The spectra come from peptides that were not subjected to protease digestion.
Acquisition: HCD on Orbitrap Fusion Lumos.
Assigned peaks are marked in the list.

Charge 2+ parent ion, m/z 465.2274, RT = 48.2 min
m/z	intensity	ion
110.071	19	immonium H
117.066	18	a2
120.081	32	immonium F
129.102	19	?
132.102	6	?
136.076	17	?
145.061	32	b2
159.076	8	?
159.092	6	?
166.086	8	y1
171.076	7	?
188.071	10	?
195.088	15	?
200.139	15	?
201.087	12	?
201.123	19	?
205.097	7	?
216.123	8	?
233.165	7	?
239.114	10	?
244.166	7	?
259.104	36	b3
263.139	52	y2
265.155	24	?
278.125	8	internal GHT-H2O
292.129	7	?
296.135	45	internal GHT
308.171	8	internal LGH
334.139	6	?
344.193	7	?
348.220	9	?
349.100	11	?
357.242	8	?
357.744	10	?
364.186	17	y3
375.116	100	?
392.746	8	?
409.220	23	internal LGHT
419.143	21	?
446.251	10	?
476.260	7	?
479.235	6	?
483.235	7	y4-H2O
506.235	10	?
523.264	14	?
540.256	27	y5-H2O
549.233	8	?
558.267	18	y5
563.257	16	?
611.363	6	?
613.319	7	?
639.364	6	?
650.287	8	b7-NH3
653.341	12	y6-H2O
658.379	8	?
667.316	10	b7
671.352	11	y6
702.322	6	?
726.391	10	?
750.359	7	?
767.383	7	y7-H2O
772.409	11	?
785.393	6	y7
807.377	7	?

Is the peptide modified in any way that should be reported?
No modification to report.

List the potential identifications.
SGNLGHTPF (99%)